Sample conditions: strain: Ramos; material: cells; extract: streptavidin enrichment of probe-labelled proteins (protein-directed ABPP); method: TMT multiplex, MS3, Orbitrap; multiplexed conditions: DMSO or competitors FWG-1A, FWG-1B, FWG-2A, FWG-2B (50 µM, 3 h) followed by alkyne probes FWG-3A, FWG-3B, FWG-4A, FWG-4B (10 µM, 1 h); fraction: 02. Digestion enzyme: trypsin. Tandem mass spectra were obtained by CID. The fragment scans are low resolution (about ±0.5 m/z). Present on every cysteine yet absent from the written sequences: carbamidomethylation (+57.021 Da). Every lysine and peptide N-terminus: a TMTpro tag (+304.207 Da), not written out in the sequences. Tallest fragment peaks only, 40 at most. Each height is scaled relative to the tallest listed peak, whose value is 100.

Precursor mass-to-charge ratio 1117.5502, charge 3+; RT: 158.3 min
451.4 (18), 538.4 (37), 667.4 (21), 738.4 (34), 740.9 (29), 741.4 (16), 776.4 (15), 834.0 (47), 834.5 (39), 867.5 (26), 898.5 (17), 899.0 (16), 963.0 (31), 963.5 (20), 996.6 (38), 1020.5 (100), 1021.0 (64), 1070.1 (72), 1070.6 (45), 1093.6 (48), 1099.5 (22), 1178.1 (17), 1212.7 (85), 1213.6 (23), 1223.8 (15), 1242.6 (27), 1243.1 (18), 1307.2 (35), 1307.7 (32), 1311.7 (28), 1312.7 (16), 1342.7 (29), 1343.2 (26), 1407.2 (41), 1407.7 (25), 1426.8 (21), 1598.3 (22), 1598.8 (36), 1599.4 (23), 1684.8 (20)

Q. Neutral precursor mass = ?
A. Applying (m/z − 1.00728) × 3 yields 3349.629 Da.

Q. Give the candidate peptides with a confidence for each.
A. KVEEEQEADEEDVSEEEAESK
Est. probability: 99%
Competing matches: none close

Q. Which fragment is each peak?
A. y1 = 451.4; y2 = 538.4; y3 = 667.4; y4 = 738.4; b7++ = 740.9; b8++ = 776.4; b9++ = 834.0; y5 = 867.5; b10++ = 898.5; b11++ = 963.0; y6 = 996.6; b12++ = 1020.5; b13++ = 1070.1; b15++ = 1178.1; y8 = 1212.7; y8 isotope = 1213.6; b5 = 1223.8; b16++ = 1242.6; b17++ = 1307.2; y9 = 1311.7; y9 isotope = 1312.7; b18++ = 1342.7; b19++ = 1407.2; y10 = 1426.8; y12 = 1684.8